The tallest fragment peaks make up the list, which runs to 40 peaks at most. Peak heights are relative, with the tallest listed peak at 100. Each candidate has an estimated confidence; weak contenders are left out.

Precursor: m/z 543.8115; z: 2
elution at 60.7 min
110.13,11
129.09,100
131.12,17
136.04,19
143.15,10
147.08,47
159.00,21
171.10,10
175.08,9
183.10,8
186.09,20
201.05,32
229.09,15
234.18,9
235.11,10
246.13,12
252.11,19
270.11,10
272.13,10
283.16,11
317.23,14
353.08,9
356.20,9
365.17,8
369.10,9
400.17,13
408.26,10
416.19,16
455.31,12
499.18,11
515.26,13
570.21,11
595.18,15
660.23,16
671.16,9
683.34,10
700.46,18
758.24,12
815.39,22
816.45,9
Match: (+43.01)-DLDGKVVAVK
How sure: 0.85
Molecular formula: C47H83N13O16; Precursor mass error: +0.3 ppm; Intensity explained: 50%; Bonds covered: 8 of 9; Measured neutral mass: 1085.608 Da; Order taken from the database: G4-K5
Peaks accounted for:
129.09: y1-H2O
147.08: y1
159.00: b1
229.09: y2-NH3
246.13: y2
272.13: b2
317.23: y3
369.10: b3-H2O
408.26: y8(2+)
416.19: y4 or a4
515.26: y5
671.16: b6
700.46: y7
815.39: y8
816.45: y8 isotope

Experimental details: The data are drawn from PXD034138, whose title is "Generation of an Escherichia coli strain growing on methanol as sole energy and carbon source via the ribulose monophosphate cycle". The specimen is from Escherichia coli. Conditions of this sample: material: cells. Enzyme used for proteolysis: trypsin. Analysis was carried out on Orbitrap Fusion Lumos. Fragment tolerance: 0.5 m/z.